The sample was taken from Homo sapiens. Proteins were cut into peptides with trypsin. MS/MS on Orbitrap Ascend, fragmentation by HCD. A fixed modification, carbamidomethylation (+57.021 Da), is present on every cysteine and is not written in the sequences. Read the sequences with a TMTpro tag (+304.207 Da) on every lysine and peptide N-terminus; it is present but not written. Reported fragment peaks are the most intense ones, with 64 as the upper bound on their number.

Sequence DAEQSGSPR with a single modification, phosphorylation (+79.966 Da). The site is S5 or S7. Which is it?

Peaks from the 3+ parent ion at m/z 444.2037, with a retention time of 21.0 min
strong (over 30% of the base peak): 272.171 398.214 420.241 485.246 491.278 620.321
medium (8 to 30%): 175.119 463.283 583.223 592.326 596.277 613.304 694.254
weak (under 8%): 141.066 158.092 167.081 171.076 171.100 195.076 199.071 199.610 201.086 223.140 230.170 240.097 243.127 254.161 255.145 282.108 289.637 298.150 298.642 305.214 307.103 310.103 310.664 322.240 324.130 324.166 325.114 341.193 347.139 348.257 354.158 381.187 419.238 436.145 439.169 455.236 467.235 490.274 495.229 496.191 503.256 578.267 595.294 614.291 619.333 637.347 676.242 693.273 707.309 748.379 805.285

The modified residue is S7: DAEQSGS(+79.97)PR. y3 at 439.169 and y4 at 496.191 can be explained by S7 but not by S5.

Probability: 99%
Explained peaks: 491.278 b2 | 420.241 b1 | 272.171 y2 | 485.246 y5-H3PO4 | 620.321 b3 | 398.214 y4-H3PO4 | 463.283 a2 | 175.119 y1 | 583.223 y5 | 613.304 y6-H3PO4 | 592.326 a3 | 694.254 y6-NH3 | 199.610 y4-H3PO4(2+) | 496.191 y4 | 255.145 y2-NH3 | 305.214 cleaved tag | 748.379 b4 | 341.193 y3-H3PO4 | 243.127 y5-H3PO4(2+) | 201.086 internal-AE | 347.139 y6-H2O(2+) | 693.273 y6-H2O | 439.169 y3 | 158.092 y1-NH3 | 171.100 y3-H3PO4(2+) | 254.161 y2-H2O